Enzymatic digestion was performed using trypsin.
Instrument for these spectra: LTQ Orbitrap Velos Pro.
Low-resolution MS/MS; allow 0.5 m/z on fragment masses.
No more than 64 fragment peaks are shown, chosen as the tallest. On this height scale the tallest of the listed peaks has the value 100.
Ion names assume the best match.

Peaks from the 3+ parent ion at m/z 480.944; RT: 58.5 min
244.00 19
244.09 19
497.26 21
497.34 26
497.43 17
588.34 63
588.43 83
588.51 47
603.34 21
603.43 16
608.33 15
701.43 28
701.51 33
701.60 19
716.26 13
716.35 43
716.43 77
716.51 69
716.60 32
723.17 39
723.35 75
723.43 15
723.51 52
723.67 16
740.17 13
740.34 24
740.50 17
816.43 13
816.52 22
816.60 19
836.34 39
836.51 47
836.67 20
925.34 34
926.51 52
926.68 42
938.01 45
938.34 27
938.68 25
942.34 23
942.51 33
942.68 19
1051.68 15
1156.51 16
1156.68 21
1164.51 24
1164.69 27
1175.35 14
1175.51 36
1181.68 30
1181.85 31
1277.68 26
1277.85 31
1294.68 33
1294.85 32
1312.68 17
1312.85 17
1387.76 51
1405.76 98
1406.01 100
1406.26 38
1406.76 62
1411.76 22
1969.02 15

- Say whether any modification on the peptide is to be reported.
  Nope.

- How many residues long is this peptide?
  The peptide has 12 residues.

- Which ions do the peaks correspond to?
  244.09 (y4^2+); 497.34 (b4); 588.43 (y5); 608.33 (b5-NH3); 701.51 (y6); 723.43 (b6-NH3); 740.34 (b6); 816.52 (y7); 1156.68 (y10); 1164.69 (b10-NH3); 1181.85 (b10); 1277.68 (b11-NH3); 1294.68 (b11); 1312.85 (y11)

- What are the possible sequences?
  KRPDQDLTNLIK [very high]

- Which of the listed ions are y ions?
  y4, y5, y6, y7, y10 and y11.